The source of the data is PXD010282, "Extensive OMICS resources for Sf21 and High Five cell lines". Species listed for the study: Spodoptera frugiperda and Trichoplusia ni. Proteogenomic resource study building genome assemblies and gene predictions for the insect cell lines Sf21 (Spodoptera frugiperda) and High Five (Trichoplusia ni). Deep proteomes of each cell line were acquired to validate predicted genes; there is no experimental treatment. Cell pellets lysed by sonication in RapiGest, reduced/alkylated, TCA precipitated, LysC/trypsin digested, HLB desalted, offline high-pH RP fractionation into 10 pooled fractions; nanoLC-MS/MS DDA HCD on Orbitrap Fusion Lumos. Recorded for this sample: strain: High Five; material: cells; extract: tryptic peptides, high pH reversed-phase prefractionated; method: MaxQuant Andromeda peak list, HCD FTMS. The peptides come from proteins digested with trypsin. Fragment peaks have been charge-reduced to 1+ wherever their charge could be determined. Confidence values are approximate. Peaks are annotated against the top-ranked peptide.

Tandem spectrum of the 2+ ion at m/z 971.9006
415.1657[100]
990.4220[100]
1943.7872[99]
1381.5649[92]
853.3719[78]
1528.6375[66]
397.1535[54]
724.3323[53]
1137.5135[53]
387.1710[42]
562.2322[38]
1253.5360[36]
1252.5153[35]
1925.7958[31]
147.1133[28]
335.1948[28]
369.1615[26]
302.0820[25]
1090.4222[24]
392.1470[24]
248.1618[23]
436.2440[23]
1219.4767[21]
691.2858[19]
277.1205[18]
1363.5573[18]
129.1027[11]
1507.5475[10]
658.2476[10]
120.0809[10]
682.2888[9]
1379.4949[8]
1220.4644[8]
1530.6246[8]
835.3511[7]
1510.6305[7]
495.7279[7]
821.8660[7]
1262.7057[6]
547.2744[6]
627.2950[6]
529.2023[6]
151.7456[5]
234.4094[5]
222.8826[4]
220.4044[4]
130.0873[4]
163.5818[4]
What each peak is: y1 +K 147.1133, y2 +T 248.1618, y3 +S 335.1948, y4 +T 436.2440, y6 +C[Carbamidomethyl]Q 724.3323, y7 +E 853.3719, y8 +H 990.4220, y8++ 495.7279, y9 +F 1137.5135, y10 +D 1252.5153, y11 +E 1381.5649, y12 +F 1528.6375, b3 +C[Pyro-carbamidomethyl]AS 302.0820, b4 +L 415.1657, b5 +F 562.2322, b6 +E 691.2858, b9 +DFH 1090.4222, b10 +E 1219.4767, b11 +C[Carbamidomethyl] 1379.4949, b12 +Q 1507.5475, y1-H2O 129.1027, y1-NH3 130.0873, y5-NH3 547.2744, y7-H2O 835.3511, y11-H2O 1363.5573, y11-H2O++ 682.2888, y12-H2O 1510.6305, b4-H2O 397.1535, a4 387.1710, internal FE 277.1205, internal FED 392.1470, internal EDFH 529.2023, immonium F 120.0809
Proposed peptide: C[Pyro-carbamidomethyl]ASLFEDFHEC[Carbamidomethyl]QTSTK
P(correct): 0.70
Could also be: none
Neutral mass: 1941.787 Da